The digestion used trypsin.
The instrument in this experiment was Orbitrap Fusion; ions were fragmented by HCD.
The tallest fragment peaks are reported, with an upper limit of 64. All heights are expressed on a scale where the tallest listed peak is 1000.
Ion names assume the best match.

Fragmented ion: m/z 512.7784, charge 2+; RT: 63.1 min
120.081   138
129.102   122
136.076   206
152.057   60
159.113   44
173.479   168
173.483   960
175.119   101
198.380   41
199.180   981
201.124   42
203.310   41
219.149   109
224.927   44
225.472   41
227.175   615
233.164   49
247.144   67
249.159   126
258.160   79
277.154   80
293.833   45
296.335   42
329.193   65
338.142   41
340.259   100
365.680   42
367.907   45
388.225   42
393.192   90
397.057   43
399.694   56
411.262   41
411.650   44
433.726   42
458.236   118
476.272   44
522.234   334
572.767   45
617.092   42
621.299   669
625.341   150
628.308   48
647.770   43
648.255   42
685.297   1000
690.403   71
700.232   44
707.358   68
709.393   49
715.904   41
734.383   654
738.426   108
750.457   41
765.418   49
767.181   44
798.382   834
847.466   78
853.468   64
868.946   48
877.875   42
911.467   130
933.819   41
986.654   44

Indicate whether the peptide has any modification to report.
Yes, as follows: oxidation on M7.

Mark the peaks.
y1+: 175.12
y3+: 393.19
y4+: 522.23
y5+: 685.30
y6+: 798.38
y6++: 399.69
y7+: 911.47
b2+: 227.18
b3+: 340.26
y3-CH4SO+: 329.19
y4-CH4SO+: 458.24
y5-CH4SO+: 621.30
y6-CH4SO+: 734.38
y7-CH4SO+: 847.47
a2+: 199.18
internal IY-CO: 249.16
internal IY: 277.15
Y immonium: 136.08

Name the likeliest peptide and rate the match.
LLIYEAM[Oxidation]R 99%